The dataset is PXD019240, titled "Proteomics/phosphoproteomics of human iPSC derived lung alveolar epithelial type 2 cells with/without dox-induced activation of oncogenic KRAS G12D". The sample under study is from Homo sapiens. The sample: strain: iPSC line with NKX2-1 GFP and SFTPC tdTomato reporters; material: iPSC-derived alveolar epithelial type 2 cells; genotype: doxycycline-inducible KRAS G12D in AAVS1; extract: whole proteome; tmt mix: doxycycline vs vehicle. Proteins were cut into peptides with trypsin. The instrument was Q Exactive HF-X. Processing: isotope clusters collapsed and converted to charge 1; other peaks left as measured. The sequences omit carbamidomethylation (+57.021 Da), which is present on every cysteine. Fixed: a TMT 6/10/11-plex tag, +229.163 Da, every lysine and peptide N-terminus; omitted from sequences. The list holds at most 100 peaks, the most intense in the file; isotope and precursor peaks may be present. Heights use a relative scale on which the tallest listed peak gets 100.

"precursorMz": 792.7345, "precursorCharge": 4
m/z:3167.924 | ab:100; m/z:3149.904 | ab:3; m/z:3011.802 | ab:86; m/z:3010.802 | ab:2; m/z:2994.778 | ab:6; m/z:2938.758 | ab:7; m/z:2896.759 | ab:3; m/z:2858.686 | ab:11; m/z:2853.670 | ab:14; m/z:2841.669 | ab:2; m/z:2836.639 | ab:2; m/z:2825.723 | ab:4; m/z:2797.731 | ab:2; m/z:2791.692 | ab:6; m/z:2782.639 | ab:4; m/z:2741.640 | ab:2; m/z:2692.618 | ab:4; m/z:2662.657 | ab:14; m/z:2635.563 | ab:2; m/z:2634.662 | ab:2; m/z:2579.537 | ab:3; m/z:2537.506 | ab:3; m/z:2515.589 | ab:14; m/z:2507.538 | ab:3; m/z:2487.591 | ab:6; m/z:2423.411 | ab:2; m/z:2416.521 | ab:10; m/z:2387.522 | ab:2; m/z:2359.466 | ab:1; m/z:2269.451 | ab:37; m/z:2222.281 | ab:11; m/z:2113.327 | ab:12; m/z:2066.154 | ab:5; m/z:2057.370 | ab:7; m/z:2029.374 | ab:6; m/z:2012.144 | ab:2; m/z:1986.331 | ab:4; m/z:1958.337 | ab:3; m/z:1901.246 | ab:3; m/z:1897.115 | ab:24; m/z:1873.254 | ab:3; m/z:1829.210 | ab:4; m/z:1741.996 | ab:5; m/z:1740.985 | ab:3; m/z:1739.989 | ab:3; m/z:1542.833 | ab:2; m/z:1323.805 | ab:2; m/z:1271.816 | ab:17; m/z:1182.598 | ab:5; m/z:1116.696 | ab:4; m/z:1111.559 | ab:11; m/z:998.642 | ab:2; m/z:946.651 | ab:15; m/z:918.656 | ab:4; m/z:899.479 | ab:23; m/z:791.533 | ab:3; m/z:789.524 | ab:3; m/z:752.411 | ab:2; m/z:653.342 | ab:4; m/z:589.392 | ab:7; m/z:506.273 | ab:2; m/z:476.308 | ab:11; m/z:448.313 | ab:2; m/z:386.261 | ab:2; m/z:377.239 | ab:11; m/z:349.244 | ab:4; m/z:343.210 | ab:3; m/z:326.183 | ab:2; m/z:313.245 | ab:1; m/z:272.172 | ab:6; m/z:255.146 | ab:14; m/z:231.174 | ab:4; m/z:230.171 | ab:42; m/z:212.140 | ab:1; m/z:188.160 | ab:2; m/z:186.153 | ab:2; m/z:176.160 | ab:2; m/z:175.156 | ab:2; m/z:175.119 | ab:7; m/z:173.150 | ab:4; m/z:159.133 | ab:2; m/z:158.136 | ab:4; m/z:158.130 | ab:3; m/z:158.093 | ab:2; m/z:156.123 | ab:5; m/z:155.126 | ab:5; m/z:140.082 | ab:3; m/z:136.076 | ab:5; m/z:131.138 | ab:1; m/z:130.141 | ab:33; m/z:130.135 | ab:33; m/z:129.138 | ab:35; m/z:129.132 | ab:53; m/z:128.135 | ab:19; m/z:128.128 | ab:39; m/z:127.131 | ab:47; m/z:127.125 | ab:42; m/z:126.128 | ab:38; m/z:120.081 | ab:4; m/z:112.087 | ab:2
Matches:
1) FVIKPIDKKAPDFVFYAPR | 99%
Mods: only the fixed ones
Chemical formula: C143[13C]16H247N29[15N]4O33
Monoisotopic mass: 3166.9082 Da
Explained intensity: 77%
Cleavages seen: 15 of 18
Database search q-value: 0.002
Measured neutral mass: 3166.909 Da
Peak assignments: 112.087: immonium R-17, 120.081: immonium F, 126.128: reporter ion, 127.125: reporter ion, 127.131: reporter ion, 128.128: reporter ion, 128.135: reporter ion, 129.132: reporter ion, 129.138: reporter ion, 130.135: reporter ion, 130.141: reporter ion, 131.138: reporter ion, 136.076: immonium Y, 158.093: y1-17, 175.119: y1, 230.171: intact tag, 231.174: intact tag iso1, 255.146: y2-17, 272.172: y2, 326.183: y3-17, 343.210: y3, 349.244: a1, 377.239: b1, 448.313: a2, 476.308: b2, 506.273: y4, 589.392: b3, 653.342: y5, 752.411: y6, 899.479: y7, 918.656: a4, 946.651: b4, 1111.559: y9, 1182.598: y10, 1271.816: b7, 1897.115: y12, 1958.337: a9, 1986.331: b9, 2012.144: y13, 2029.374: a10, 2057.370: b10, 2222.281: y15, 2269.451: b12, 2416.521: b13, 2487.591: a14, 2515.589: b14, 2579.537: y16, 2634.662: a15, 2662.657: b15, 2692.618: y17, 2791.692: y18, 2797.731: a16, 2825.723: b16, 2896.759: b17, 3167.924: parent